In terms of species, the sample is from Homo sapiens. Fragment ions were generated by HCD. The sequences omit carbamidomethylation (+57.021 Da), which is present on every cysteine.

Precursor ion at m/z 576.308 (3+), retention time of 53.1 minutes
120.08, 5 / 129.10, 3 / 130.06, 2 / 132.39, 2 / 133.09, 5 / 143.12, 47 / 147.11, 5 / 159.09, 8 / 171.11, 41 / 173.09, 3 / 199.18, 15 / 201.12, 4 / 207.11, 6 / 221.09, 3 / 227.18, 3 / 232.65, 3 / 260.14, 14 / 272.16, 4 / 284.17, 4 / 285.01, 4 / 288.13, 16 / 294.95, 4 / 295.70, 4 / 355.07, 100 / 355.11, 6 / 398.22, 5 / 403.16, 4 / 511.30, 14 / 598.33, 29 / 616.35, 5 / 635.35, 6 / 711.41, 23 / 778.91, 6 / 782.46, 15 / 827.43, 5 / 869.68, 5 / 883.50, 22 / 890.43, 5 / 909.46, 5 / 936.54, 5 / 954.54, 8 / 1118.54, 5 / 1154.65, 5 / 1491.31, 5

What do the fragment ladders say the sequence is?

The precursor at m/z 576.308, charge 3+, has a neutral mass of 1725.902 Da.

Starting from water plus a proton (19.018), the y series reads from the C-terminus:
y1 147.11: +128.09 = K
y2 284.17: +137.06 = H
y3 398.22: +114.05 = N
y4 511.30: +113.08 = L/I
y5 598.33: +87.03 = S
y6 711.41: +113.08 = L/I
y7 782.46: +71.05 = A
y8 883.50: +101.04 = T
y9 954.54: +71.04 = A
y11 1154.65: +200.11 = a gap (could be L/I + S, or T + V, in either order)
Remaining mass between the last y ion and MH+: 572.26 = a gap that this step does not resolve

b ladder as read from the N-terminus, with a proton (1.007) as the base:
b2 171.11: +170.10 = a gap (could be A + V, or G + L/I, in either order)
b3 272.16: +101.05 = T

Across the two ladders, b 272.16 to the complement of y 1154.65: 301.11 = a gap (could be D + W, in either order)

Sequence with mass gaps: <170.10>T<301.11><200.11>ATALSLNHK. L is written for L/I.

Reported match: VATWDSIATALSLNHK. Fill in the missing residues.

Gap 170.10 -> VA (170.106)
Gap 301.11 -> WD (301.106)
Gap 200.11 -> SI (200.116)
Its calculated mass is 1725.905 Da, and the precursor gives 1725.902.

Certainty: almost certain
Peak assignments:
y1-H2O	129.10
a2	143.12
y1	147.11
immonium W	159.09
b2	171.11
internal AT	173.09
internal SI	201.12
internal TW-CO	260.14
b3	272.16
y2	284.17
internal TW	288.13
y3	398.22
internal TWD	403.16
y4	511.30
y5	598.33
y12 2+	635.35
y6	711.41
y14 2+	778.91
y7	782.46
y8	883.50
y9-H2O	936.54
y9	954.54
y11	1154.65